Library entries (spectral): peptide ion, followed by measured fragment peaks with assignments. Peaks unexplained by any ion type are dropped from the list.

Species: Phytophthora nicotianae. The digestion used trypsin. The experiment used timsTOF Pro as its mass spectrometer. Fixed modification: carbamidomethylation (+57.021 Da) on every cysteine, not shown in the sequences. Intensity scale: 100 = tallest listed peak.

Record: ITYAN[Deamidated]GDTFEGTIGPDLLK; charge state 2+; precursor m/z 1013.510
449.245 ; intensité 3 b4
585.367 ; intensité 2 y5
642.383 ; intensité 7 y6
837.363 ; intensité 3 b8
913.543 ; intensité 2 y9
1042.592 ; intensité 2 y10
1113.474 ; intensité 2 b10
1462.744 ; intensité 1 y14
1577.770 ; intensité 2 y15
1811.865 ; intensité 9 y17
1912.909 ; intensité 4 y18
2026.011 ; intensité 100 precursor
Certainty: very strong

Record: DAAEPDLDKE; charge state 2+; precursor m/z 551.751
258.111 ; intensité 4 b3
276.158 ; intensité 1 y2
357.214 ; intensité 1 int(LDK)
358.679 ; intensité 5 y6++
387.153 ; intensité 5 b4
391.183 ; intensité 2 y3
441.201 ; intensité 5 int(PDLD)
504.269 ; intensité 4 y4
569.299 ; intensité 15 int(PDLDK)
619.293 ; intensité 5 y5
698.337 ; intensité 9 y6-H2O
716.348 ; intensité 100 y6
827.382 ; intensité 7 y7-H2O
845.393 ; intensité 29 y7
898.418 ; intensité 3 y8-H2O
916.430 ; intensité 38 y8
937.437 ; intensité 1 b9-H2O
Certainty: very strong

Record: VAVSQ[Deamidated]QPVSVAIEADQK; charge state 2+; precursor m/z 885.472
387.192 ; intensité 1 int(AVSQ[Deamidated])
444.213 ; intensité 3 y4-NH3
461.239 ; intensité 2 y4
468.249 ; intensité 2 b5-H2O
486.261 ; intensité 3 b5
586.326 ; intensité 2 a6
590.283 ; intensité 9 y5
596.303 ; intensité 2 b6-H2O
597.291 ; intensité 4 b6-NH3
614.316 ; intensité 18 b6
703.367 ; intensité 4 y6
711.369 ; intensité 2 b7
774.405 ; intensité 8 y7
810.440 ; intensité 8 b8
873.475 ; intensité 3 y8
876.955 ; intensité 3 precursor-NH3++
879.463 ; intensité 2 b9-H2O
978.532 ; intensité 2 b10-H2O
1156.628 ; intensité 32 y11
1180.668 ; intensité 3 b12
1284.690 ; intensité 10 y12
1396.695 ; intensité 2 y13-NH3
1500.761 ; intensité 8 y14
1769.932 ; intensité 100 precursor
Certainty: strong

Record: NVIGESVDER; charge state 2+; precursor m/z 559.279
304.167 ; intensité 3 y2
327.202 ; intensité 3 b3
419.191 ; intensité 1 y3
452.720 ; intensité 2 y8++
502.260 ; intensité 1 y9++
518.259 ; intensité 6 y4
605.294 ; intensité 14 y5
734.335 ; intensité 19 y6
791.355 ; intensité 100 y7
886.435 ; intensité 3 y8-H2O
904.439 ; intensité 96 y8
Certainty: very strong